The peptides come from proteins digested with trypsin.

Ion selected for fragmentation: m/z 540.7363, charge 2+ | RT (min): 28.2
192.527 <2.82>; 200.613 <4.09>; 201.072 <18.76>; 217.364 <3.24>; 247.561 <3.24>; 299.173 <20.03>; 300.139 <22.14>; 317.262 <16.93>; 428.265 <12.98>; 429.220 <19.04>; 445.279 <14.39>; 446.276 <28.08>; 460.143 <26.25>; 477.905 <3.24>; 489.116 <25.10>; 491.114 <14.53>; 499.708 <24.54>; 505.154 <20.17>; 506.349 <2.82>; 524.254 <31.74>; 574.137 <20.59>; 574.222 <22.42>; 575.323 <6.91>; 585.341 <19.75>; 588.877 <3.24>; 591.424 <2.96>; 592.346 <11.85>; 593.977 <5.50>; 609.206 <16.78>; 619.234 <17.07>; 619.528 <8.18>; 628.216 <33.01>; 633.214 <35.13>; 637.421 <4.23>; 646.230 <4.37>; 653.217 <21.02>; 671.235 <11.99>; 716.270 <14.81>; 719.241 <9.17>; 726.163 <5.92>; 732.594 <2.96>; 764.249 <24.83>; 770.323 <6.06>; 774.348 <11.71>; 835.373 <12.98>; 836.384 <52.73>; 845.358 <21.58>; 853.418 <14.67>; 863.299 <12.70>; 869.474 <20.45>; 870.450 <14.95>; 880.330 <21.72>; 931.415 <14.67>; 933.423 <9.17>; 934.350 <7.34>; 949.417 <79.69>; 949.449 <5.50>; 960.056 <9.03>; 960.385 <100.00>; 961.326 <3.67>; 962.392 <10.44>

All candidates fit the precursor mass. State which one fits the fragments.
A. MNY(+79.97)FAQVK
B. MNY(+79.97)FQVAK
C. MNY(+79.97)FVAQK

B, which is MNY(+79.97)FQVAK. Ion types: b and y; matched: 6 for A, 8 for B and 6 for C.

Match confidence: very high, 99%
Fragment assignments: [(445.279, "y4"), (489.116, "b3"), (575.323, "y5-NH3"), (592.346, "y5"), (764.249, "b5"), (835.373, "y6"), (863.299, "b6"), (934.350, "b7"), (949.417, "y7")]